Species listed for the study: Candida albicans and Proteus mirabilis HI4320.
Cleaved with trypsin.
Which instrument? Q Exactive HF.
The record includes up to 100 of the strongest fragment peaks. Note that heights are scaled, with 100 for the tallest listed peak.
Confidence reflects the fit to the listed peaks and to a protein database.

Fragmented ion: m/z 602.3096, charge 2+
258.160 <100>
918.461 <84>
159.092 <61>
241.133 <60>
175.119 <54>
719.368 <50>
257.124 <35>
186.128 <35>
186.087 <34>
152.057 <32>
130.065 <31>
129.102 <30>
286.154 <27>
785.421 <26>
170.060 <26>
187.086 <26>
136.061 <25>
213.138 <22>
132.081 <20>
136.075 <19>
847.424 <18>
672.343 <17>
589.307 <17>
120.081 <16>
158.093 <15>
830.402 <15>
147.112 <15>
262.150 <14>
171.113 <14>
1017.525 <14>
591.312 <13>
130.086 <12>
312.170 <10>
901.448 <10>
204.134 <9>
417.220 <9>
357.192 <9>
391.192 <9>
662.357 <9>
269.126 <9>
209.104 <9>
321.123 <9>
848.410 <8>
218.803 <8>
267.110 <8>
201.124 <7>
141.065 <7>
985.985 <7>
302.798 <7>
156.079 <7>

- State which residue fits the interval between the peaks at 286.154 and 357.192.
  Taking the difference yields 71.038, in agreement with alanine (A), residue mass 71.037.

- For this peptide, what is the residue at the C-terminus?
  R = arginine.

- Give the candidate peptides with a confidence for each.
  1) WVAQGATVSER (high, 99%)

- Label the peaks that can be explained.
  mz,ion
158.093,y1-NH3
159.092,Imm-W
171.113,internal VA
175.119,y1
186.087,internal QG
201.124,internal TV
257.124,internal AQG
258.160,a2
286.154,b2
357.192,b3
391.192,y3
591.312,y5
719.368,y7
830.402,y8-NH3
847.424,y8
901.448,y9-NH3
918.461,y9
1017.525,y10

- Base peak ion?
  The peak at m/z 258.160 comes from a2, that is, the first 2 residues (WV), charge 1+, minus CO.

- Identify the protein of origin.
  Small ribosomal subunit protein bS16 (rpsP, B4EUW4, Proteus mirabilis), residues 60 to 70.

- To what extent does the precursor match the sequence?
  The calculated value is m/z 602.3095, and the resulting error is +0.2 ppm.